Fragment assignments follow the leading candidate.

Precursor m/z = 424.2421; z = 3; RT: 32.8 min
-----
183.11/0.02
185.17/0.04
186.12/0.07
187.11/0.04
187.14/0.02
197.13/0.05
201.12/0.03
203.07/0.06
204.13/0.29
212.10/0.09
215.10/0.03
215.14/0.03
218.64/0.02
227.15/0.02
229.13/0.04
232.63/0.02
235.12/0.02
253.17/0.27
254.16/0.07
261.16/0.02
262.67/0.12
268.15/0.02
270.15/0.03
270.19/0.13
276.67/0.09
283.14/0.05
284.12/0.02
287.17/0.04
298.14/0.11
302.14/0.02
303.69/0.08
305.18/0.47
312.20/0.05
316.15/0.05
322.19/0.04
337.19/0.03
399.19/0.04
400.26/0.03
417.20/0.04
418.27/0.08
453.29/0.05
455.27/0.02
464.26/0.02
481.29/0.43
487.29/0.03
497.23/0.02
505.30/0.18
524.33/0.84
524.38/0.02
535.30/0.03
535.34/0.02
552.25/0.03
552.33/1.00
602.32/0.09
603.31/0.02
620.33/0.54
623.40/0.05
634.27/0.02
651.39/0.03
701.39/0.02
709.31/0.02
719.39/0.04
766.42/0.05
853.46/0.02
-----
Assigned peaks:
ion	m/z
y2	204.13
y3	305.18
y4	418.27
y5	505.30
y6	620.33
y7	719.39
b2	270.19
b4	481.29
b5	552.33
b5^2	276.67
b6	651.39
b7	766.42
b8	853.46
y2-H2O	186.12
y2-NH3	187.11
y3-H2O	287.17
y4-H2O	400.26
y4-NH3^2	201.12
y5-H2O	487.29
y6-H2O	602.32
y7-H2O	701.39
b2-NH3	253.17
b4-NH3	464.26
b4-NH3^2	232.63
b5-NH3	535.30
b5-NH3^2	268.15
a4	453.29
a5	524.33
a6	623.40
LT-CO internal	187.14
LT-H2O internal	197.13
DS internal	203.07
PN internal	212.10
VD internal	215.10
LT internal	215.14
PNA internal	283.14
VDS-H2O internal	284.12
DSL-H2O internal	298.14
VDS internal	302.14
DSL internal	316.15
DSLT internal	417.20
PNAVD internal	497.23
Peptide: LRPNAVDSLTGK
Estimated confidence: firm
Modified residues: none | Formula: C54H95N17O18 | Calculated monoisotopic mass: 1269.7041 Da | Precursor error: +0.3 ppm | Share of listed intensity explained: 88% | Cleavages seen: 8 of 11 | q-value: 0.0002 | Organism: Chlorobaculum tepidum | Order not shown by the fragments: L1-R2, P3-N4, G11-K12

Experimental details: The sample analysed here came from Chlorobaculum tepidum TLS. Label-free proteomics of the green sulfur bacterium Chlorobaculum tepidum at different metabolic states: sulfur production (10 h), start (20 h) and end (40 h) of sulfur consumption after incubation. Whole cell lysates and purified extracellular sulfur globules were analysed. Recorded for this sample: material: extracellular sulfur globules; time: 20 hours post incubation. The protein sample was treated with trypsin for digestion. For these spectra the fragmentation method was HCD.